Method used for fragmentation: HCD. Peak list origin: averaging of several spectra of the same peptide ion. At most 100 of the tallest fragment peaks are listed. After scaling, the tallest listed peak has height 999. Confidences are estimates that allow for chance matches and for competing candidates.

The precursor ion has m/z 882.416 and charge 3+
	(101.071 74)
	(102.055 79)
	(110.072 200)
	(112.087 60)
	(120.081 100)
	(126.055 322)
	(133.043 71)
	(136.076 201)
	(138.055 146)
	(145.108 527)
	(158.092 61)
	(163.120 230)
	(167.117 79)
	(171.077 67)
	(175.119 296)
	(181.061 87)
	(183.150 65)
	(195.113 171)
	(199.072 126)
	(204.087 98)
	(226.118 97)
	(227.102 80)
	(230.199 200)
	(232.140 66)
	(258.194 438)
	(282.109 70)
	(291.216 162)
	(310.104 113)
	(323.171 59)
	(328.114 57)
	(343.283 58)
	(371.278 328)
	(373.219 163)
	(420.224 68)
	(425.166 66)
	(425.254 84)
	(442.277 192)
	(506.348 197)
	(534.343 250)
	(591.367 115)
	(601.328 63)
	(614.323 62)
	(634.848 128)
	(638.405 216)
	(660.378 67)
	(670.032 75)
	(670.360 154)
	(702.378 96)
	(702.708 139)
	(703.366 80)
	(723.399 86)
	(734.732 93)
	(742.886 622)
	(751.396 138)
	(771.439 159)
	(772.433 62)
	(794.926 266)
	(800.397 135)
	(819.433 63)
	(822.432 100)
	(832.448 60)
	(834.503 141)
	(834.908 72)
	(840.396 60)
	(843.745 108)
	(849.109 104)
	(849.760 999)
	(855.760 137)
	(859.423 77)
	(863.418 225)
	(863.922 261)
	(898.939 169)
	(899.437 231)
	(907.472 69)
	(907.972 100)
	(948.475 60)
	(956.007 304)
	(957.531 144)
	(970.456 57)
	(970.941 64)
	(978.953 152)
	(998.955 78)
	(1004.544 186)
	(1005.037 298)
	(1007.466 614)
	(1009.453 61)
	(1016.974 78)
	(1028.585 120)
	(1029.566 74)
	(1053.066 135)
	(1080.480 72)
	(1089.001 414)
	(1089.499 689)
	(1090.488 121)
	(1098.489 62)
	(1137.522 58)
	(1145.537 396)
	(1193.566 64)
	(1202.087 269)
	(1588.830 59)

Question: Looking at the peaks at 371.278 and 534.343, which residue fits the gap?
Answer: The two peaks differ by 163.065; this matches tyrosine (Y), residue mass 163.063.

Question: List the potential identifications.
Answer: [+144.1021]-LLYGC[+57.0215]AGS[+79.9663]DSEC[+57.0215]SAVGRPVPLGR
Reliability: almost certain

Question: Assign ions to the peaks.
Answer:
- y1, 175.119
- y2, 232.140
- y4, 442.277
- y6, 638.405
- y12²⁺, 634.848
- y14²⁺, 742.886
- y15²⁺, 800.397
- b1, 258.194
- b2, 371.278
- b3, 534.343
- b4, 591.367
- b5, 751.396
- b6, 822.432
- y1-NH3, 158.092
- y4-NH3, 425.254
- y8-NH3, 834.503
- y16-H3PO4²⁺, 834.908
- y17-H3PO4²⁺, 863.418
- y18-H3PO4²⁺, 898.939
- y19-H3PO4²⁺, 978.953
- y20-H3PO4²⁺, 1007.466
- y21-H3PO4²⁺, 1089.001
- y22-H3PO4²⁺, 1145.537
- b8-H3PO4, 948.475
- a1, 230.199
- a2, 343.283
- a3, 506.348
- a5, 723.399
- parent-H3PO4³⁺, 849.760
- Imm-E, 102.055
- Imm-R-NH3, 112.087
- Imm-C(cam), 133.043
- Imm-Y, 136.076
- tag ion, 145.108
- y17-H3PO4²⁺ isotope, 863.922
- y18-H3PO4²⁺ isotope, 899.437
- y21-H3PO4²⁺ isotope, 1089.499

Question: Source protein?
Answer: Dapper homolog 3 (Dact3, Q0PHV7), residues 489 to 511.